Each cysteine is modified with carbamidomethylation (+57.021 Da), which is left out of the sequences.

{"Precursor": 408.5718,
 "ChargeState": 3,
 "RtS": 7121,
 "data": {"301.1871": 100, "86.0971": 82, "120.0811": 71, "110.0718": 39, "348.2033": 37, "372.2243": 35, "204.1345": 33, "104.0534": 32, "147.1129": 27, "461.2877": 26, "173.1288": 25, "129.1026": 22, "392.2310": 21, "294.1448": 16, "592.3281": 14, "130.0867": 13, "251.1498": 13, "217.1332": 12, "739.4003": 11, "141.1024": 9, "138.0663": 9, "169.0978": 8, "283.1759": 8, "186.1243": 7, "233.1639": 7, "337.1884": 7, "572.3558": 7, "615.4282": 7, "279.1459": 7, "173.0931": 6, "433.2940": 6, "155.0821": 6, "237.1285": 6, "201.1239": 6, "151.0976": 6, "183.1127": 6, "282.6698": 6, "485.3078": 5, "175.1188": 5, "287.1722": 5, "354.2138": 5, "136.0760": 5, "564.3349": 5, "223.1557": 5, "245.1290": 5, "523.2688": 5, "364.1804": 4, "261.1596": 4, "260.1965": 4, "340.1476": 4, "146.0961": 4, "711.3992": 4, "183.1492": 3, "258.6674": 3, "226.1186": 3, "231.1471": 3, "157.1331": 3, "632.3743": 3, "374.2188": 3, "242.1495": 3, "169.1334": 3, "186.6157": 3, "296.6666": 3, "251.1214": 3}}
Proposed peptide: PLHLMFIAPGK
How sure: very high
Lower-ranked matches: -
PTMs: none
Elemental formula: C59H94N14O12S
Matched intensity: 77%
Cleavages seen: 8 of 10
Species: Caenorhabditis elegans
Peak identities: y3 (301.19); L/I immonium (86.10); F immonium (120.08); H immonium (110.07); b3 (348.20); y4 (372.22); y2 (204.13); M immonium (104.05); y1 (147.11); b4 (461.29); y1-H2O (129.10); b5 (592.33); y1-NH3 (130.09); int LH (251.15); b6 (739.40); int AP-CO (141.10); int AP (169.10); y3-H2O (283.18); y2-H2O (186.12); int FI-CO (233.16); a4 (433.29); int PG (155.08); y3^2 (151.10); y5 (485.31); y4-H2O (354.21); a5 (564.33); int LH-CO (223.16); int FI (261.16); a6 (711.40); a2 (183.15); int APG (226.12); b4^2 (231.15); y6 (632.37); y4^2 (186.62); b5^2 (296.67)

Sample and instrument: The study covers Caenorhabditis elegans and Homo sapiens. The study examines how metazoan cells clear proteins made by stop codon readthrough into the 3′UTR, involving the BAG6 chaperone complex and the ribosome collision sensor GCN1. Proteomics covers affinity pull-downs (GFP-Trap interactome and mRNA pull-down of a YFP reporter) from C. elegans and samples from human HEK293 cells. The protease here was trypsin. The instrument was Q Exactive HF, and the fragmentation method was HCD.